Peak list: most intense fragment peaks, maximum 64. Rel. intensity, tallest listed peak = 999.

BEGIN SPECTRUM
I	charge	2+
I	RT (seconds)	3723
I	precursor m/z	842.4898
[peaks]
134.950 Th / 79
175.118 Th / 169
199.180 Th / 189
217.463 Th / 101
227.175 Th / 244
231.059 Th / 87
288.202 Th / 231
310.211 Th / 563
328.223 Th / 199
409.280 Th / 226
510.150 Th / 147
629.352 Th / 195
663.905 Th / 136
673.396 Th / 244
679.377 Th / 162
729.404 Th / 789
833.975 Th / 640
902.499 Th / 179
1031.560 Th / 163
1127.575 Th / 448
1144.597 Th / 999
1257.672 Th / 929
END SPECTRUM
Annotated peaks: y1 175.118, a2 199.180, b2 227.175, y2 288.202, b3-18 310.211, b3 328.223, b4-18 409.280, y10^2+ 629.352, y5 673.396, y12^2+ 729.404, p-17^2+ 833.975, y7 902.499, y9-17 1127.575, y9 1144.597, y10 1257.672
Potential peptides:
1. LLTVINQTQKQELR | very high, 99%
Molecular formula: C73H130N22O23 | Calculated mass: 1682.9679 Da | Precursor mass error: -1.7 ppm | Backbone bonds with an ion: 8 of 13 | From protein: Large ribosomal subunit protein uL29 (rpl-35, P34662) | Protein positions: 57-70 | Organism: Caenorhabditis elegans | Measured neutral mass: 1682.965 Da | Order not shown by the fragments: N6-Q7, T8-Q9, K10-E12

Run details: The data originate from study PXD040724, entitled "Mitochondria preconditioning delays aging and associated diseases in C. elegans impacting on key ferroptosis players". This one is from Caenorhabditis elegans. About 4000 worms per sample lysed with a TissueLyser II, in-solution tryptic digestion, micro-SPE clean-up, LC-MS/MS on a Q Exactive. Conditions of this sample: material: whole worms; extract: tryptic digest of worm lysate. Enzyme used for proteolysis: trypsin. The instrument used was Q Exactive.